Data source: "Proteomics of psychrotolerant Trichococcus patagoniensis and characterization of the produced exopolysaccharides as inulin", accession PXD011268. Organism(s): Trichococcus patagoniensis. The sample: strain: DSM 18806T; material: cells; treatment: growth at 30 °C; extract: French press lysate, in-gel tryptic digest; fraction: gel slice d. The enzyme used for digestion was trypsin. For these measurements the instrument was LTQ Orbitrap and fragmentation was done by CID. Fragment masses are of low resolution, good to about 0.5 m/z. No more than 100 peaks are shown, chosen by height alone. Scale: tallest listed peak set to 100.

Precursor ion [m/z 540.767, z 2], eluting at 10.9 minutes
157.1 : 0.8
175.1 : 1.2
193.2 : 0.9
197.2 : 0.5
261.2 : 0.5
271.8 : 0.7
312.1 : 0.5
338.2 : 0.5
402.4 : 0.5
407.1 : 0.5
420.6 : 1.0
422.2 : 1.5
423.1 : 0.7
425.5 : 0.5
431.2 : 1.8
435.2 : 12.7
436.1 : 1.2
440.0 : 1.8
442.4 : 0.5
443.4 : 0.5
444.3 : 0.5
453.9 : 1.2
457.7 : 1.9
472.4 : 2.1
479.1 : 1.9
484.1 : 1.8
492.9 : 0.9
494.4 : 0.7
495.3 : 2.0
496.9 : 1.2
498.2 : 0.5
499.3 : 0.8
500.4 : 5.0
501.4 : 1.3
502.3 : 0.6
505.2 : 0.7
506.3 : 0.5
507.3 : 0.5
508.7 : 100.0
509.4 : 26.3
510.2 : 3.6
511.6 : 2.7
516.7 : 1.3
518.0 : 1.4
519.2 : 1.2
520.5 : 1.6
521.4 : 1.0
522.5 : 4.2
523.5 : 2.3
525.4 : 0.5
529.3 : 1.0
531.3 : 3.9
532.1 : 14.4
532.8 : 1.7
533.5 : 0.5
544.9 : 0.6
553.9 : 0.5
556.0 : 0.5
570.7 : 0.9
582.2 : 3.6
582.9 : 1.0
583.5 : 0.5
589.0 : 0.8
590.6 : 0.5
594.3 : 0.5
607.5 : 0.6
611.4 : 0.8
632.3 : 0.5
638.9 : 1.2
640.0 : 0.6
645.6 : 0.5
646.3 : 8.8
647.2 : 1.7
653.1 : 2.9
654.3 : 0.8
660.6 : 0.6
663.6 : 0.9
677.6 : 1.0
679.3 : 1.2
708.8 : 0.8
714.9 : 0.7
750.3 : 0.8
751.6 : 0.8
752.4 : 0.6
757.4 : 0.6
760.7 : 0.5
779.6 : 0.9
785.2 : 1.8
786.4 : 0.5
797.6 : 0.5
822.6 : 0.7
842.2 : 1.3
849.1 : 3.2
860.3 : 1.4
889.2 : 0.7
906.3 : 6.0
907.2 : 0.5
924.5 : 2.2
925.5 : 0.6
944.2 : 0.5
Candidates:
  RYDM[+15.9949]APVGR (prob. 99%)
Modified residues: oxidation on M4
Calculated mass: 1079.5182 Da
Matched intensity: 12%
Bond coverage: 4 of 8
Order not fixed by the main ion series: Y2-D3, P6-R9
Fragment annotation: b3 (435.2) | b3 M+1 (436.1) | b4 (582.2) | y6 (646.3) | y6 M+1 (647.2) | b5 (653.1) | b5 M+1 (654.3) | y8 (924.5) | y8 M+1 (925.5)